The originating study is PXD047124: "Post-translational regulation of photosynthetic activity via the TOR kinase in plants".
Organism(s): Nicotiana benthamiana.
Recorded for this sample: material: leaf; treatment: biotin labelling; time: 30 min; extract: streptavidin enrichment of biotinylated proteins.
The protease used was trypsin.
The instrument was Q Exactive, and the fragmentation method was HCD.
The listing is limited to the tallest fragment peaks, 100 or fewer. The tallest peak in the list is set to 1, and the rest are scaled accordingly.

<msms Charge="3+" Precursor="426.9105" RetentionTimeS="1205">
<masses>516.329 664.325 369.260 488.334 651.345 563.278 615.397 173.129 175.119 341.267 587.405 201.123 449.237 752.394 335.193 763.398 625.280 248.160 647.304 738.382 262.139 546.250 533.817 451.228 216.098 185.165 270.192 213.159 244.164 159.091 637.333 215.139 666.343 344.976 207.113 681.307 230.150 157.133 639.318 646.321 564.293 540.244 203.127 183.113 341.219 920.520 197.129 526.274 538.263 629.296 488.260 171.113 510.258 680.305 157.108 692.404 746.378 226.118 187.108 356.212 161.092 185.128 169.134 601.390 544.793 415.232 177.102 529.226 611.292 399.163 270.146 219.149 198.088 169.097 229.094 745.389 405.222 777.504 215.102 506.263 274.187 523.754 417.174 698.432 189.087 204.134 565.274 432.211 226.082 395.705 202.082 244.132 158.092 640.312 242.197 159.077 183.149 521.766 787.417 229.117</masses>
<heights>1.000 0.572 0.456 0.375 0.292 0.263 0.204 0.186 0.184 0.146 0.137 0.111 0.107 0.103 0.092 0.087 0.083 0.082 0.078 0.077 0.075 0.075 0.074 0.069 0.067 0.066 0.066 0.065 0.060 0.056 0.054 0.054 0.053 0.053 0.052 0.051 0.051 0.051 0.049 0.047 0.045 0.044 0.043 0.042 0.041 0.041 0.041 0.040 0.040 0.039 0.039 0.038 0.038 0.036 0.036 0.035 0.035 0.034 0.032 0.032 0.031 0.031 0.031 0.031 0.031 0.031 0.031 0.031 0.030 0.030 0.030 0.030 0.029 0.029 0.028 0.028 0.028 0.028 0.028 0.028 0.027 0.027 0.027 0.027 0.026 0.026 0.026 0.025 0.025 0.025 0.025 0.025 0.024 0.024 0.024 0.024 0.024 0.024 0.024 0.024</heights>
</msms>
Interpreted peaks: y2 at 248.16, y3 at 335.19, y4 at 449.24, y5 at 563.28, y6 at 664.33, y7 at 763.40, b2 at 270.19, b3 at 369.26, b4 at 516.33, b5 at 615.40, y2-18 at 230.15, y4-17 at 432.21, y5-17 at 546.25, y6-18 at 646.32, y6-17 at 647.30, y7-18 at 745.39, b6-18 at 698.43, a2 at 242.20, a3 at 341.27, a4 at 488.33, a5 at 587.41, int. ST-28 at 161.09, int. VT-28 at 173.13, int. VT-18 at 183.11, int. LV-28 at 185.17, int. ST at 189.09, int. TN-18 at 198.09, int. VT at 201.12, int. NS at 202.08, int. LV at 213.16, int. TN at 216.10, int. NN at 229.09, int. TNNS at 417.17
Suggested sequence: RLVFVTNNSTK, probability 0.99
PTMs: none
Chemical formula: C56H95N17O17
Calculated mass: 1277.7092 Da
Error: +0.4 ppm
Explained intensity: 60%
Bonds covered: 8 of 10
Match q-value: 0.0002